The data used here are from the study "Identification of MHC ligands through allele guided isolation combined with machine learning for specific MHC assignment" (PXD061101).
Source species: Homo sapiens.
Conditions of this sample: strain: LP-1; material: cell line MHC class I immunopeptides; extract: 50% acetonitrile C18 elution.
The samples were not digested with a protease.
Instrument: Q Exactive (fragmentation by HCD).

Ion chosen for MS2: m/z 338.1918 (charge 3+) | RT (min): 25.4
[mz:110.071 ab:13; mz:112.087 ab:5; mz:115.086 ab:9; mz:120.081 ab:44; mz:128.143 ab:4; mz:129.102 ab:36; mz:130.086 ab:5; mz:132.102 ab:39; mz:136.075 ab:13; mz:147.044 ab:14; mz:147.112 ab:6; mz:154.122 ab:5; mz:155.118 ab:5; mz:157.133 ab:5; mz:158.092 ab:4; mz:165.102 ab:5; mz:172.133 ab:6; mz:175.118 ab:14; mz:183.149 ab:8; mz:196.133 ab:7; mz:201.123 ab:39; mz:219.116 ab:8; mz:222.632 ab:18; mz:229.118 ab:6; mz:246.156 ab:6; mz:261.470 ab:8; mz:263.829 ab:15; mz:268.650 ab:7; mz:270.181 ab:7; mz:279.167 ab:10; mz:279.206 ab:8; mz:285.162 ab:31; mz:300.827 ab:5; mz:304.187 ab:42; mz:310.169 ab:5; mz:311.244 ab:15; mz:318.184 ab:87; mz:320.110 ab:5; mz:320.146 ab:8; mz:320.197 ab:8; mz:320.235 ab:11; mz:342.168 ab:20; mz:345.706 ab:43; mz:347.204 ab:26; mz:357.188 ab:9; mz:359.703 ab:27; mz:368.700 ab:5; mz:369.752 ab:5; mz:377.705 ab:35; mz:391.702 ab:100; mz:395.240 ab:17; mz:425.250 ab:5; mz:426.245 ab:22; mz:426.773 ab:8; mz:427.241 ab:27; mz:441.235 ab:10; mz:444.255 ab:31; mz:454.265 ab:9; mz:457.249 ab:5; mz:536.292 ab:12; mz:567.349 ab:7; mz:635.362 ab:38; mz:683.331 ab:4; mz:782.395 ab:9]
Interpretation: VERLHM(ox)VL
Reliability: 99%
Modifications: oxidation on M6; Molecular formula: C44H77N13O12S; Theoretical neutral mass: 1011.5535 Da; Share of listed intensity explained: 34%; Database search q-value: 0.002; Source protein: SWI/SNF-related matrix-associated actin-dependent regulator of chromatin subfamily A member 5 (SMARCA5, O60264); Protein's organism: Homo sapiens; Neutral mass: 1011.554 Da
Fragment matches: 110.071 (immonium H) | 112.087 (immonium R-NH3) | 132.102 (y1) | 201.123 (a2) | 229.118 (b2) | 318.184 (b5++) | 391.702 (b6++) | 425.250 (y7-CH4SO++) | 441.235 (b7++) | 457.249 (y7++) | 536.292 (ERLH internal) | 635.362 (b5) | 782.395 (b6)